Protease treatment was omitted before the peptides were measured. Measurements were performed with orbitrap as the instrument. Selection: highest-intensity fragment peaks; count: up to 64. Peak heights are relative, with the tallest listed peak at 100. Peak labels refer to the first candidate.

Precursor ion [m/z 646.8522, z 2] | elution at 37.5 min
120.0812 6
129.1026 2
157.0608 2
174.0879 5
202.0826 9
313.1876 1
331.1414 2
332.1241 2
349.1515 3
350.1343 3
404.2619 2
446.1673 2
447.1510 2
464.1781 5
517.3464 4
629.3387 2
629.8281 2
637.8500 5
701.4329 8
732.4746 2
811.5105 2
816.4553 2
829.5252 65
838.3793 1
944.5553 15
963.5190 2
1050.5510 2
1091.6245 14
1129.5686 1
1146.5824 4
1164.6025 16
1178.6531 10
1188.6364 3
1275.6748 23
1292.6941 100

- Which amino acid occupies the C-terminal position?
  K, that is, lysine.

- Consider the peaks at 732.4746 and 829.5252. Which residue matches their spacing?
  The residue matching the gap of 97.0506 is proline (P), residue mass 97.0528.

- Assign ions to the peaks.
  {"404.2619": "y(3) +TRK", "517.3464": "y(4) +I", "732.4746": "y(6) +SK", "829.5252": "y(7) +P", "944.5553": "y(8) +D", "1091.6245": "y(9) +F", "1178.6531": "y(10) +S", "202.0826": "b(2) +NS", "349.1515": "b(3) +F", "464.1781": "b(4) +D", "1146.5824": "b(10)", "129.1026": "y(1)-H2O", "811.5105": "y(7)-H2O", "331.1414": "b(3)-H2O", "332.1241": "b(3)-NH3", "446.1673": "b(4)-H2O", "447.1510": "b(4)-NH3", "1129.5686": "b(10)-NH3", "174.0879": "a(2)", "637.8500": "p-H2O++", "1292.6941": "p", "313.1876": "int(PSK)", "350.1343": "int(SFD)", "120.0812": "imm F"}

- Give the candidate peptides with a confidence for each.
  NSFDPSKITRK
Confidence: 99%